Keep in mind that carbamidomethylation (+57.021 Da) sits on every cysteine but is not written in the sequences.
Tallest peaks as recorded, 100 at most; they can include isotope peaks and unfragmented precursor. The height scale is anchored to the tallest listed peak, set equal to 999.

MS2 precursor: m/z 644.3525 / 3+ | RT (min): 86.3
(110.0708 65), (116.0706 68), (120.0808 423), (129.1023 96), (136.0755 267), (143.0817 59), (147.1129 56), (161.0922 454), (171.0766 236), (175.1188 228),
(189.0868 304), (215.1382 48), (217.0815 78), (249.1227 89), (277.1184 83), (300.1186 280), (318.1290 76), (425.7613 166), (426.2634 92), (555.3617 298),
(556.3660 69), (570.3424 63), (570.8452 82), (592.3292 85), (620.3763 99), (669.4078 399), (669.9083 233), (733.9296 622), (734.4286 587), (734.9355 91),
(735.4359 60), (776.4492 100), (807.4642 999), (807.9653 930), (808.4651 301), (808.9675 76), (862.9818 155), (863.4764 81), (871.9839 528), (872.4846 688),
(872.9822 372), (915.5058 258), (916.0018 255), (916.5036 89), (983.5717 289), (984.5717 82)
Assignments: 175.1188 (y1+ +R), 555.3617 (y5+), 983.5717 (y9+), 570.3424 (y10++ +R), 669.4078 (y12++ +VV), 733.9296 (y13++ +E), 807.4642 (y14++ +F), 871.9839 (y15++ +E), 915.5058 (y16++ +S), 189.0868 (b2+ +TS), 318.1290 (b3+ +E), 862.9818 (y15-H2O++), 171.0766 (b2-H2O+), 300.1186 (b3-H2O+), 161.0922 (a2+), 217.0815 (SE internal), 249.1227 (EF-CO internal), 277.1184 (EF internal), 120.0808 (Imm-F), 556.3660 (y5+ M+1), 570.8452 (y10++ M+1), 669.9083 (y12++ M+1), 734.4286 (y13++ M+1), 734.9355 (y13++ M+2), 735.4359 (y13++ M+3), 807.9653 (y14++ M+1), 808.4651 (y14++ M+2), 808.9675 (y14++ M+3), 863.4764 (y15-H2O++ M+1), 872.4846 (y15++ M+1), 872.9822 (y15++ M+2), 916.0018 (y16++ M+1), 916.5036 (y16++ M+2), 984.5717 (y9+ M+1)
Peptide call: TSEFEVVRPSLMPGLLR [99%]
Elemental formula: C86H143N23O25S
Source protein: phenylalanine--tRNA ligase (LOC101268498, A0A3Q7E8X9)
Location: 488-504
Measured neutral mass: 1930.036 Da

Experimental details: The specimen is from Solanum lycopersicum. The sample: strain: Micro-Tom; material: stamens from 10 mm floral buds. The enzyme used for digestion was trypsin. Recorded on Q Exactive.